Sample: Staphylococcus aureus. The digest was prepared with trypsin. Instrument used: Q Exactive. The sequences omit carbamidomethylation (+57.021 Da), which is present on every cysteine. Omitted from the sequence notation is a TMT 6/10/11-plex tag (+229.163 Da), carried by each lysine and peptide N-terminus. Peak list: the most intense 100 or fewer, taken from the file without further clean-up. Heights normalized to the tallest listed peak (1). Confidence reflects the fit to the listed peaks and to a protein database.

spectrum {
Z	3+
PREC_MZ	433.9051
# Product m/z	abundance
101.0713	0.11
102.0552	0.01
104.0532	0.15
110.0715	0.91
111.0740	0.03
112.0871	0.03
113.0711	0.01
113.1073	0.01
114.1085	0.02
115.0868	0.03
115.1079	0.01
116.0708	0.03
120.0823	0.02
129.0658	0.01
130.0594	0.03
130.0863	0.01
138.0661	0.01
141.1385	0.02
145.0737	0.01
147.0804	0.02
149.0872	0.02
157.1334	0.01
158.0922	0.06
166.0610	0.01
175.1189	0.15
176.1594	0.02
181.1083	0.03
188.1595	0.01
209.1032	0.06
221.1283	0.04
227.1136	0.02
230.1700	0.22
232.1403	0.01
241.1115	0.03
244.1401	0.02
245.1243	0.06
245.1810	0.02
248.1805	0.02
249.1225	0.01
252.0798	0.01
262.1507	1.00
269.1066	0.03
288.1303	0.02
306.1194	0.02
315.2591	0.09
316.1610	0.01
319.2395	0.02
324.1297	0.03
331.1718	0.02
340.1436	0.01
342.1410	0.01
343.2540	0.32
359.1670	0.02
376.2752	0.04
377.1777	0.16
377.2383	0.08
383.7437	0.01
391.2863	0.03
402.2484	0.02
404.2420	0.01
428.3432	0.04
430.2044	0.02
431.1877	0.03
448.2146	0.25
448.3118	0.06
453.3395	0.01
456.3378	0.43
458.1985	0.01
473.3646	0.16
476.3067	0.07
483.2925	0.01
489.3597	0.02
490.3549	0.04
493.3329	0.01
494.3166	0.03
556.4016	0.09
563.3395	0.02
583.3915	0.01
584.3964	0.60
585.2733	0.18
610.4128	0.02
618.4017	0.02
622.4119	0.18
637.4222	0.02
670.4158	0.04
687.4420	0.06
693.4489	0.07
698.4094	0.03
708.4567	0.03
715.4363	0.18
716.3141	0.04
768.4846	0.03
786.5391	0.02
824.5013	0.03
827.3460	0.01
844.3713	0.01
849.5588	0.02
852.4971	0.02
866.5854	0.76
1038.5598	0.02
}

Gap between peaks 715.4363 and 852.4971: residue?
Gap: 137.0608 | Match: histidine (H) | Residue mass: 137.0589

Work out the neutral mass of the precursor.
(m/z − 1.00728) × 3 = 1298.693 Da.

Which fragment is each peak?
175.1189 y1 | 262.1507 y2 | 377.1777 y3 | 448.2146 y4 | 585.2733 y5 | 716.3141 y6 | 844.3713 y7 | 343.2540 b1 | 456.3378 b2 | 584.3964 b3 | 715.4363 b4 | 852.4971 b5 | 1038.5598 b7 | 158.0922 y1-NH3 | 244.1401 y2-H2O | 245.1243 y2-NH3 | 359.1670 y3-H2O | 430.2044 y4-H2O | 431.1877 y4-NH3 | 827.3460 y7-NH3 | 698.4094 b4-NH3 | 315.2591 a1 | 428.3432 a2 | 556.4016 a3 | 687.4420 a4 | 824.5013 a5 | 181.1083 internal-HA-CO | 209.1032 internal-HA | 241.1115 internal-MH-CO | 269.1066 internal-MH | 324.1297 internal-HAN(deam) | 340.1436 internal-MHA | 101.0713 immonium Q | 104.0532 immonium M | 110.0715 immonium H | 112.0871 immonium R-NH3 | 230.1700 intact tag | 111.0740 immonium H iso1

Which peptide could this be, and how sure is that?
LLQMHAN(deam)SR (99%)

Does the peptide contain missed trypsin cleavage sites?
No site was missed.

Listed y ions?
y1, y2, y3, y4, y5, y6 and y7.